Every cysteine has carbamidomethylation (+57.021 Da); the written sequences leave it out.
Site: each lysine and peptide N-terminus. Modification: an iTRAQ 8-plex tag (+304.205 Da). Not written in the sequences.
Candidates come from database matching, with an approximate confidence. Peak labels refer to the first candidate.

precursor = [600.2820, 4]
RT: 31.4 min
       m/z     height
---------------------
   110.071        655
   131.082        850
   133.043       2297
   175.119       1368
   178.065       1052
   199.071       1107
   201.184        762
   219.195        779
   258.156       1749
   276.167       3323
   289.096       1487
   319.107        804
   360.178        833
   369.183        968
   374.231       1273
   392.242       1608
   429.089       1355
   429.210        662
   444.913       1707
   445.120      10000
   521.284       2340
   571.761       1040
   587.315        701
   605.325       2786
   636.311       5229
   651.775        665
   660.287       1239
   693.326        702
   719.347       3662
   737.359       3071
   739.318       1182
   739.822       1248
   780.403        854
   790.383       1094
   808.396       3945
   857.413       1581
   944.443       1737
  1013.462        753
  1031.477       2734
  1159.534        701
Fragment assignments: imm H at 110.071 | imm C(cam) at 133.043 | y1 at 175.119 | y2-H2O at 258.156 | y2 at 276.167 | internal CQ at 289.096 | internal SAC at 319.107 | b1 at 392.242 | y7²⁺ at 429.210 | b2 at 521.284 | y10-NH3²⁺ at 571.761 | y5-H2O at 587.315 | y5 at 605.325 | b3 at 636.311 | y11-NH3²⁺ at 651.775 | y11²⁺ at 660.287 | b4-H2O at 719.347 | b4 at 737.359 | y13²⁺ at 739.318 | y13²⁺ M+1 at 739.822 | a5 at 780.403 | b5-H2O at 790.383 | b5 at 808.396 | y7 at 857.413 | y8 at 944.443 | y9-H2O at 1013.462 | y9 at 1031.477 | y10 at 1159.534
Possible sequences:
1) SEDTALSACQSSHDSLETR: confident
Modifications: only the fixed ones; Elemental formula: C88[13C]7H156N29[15N]O40S; Calculated monoisotopic mass: 2397.1021 Da; Explained intensity: 70%; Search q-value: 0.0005; Protein: Similar to sphingosine kinase type 1-interacting protein (Predicted) (Sphkap, A6JWC2); Protein positions: 1498-1516; Observed mass: 2397.099 Da; Residues the ladder does not order: S7-A8, H13-D14, S15-E17

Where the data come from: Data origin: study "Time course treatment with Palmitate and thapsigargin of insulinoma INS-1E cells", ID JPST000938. The sample was sourced from Rattus rattus. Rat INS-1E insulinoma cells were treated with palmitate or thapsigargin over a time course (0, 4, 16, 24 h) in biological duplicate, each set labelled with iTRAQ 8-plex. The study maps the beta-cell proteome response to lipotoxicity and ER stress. Proteins digested, iTRAQ 8-plex labelled, pooled, fractionated by liquid chromatography (fractions each run separately), analysed by LC-MS/MS on LTQ Orbitrap Velos. Experimental condition: material: INS-1E insulinoma cells; strain: INS-1E. Digestion: trypsin. Spectra were acquired by HCD fragmentation; the instrument was LTQ Orbitrap Velos.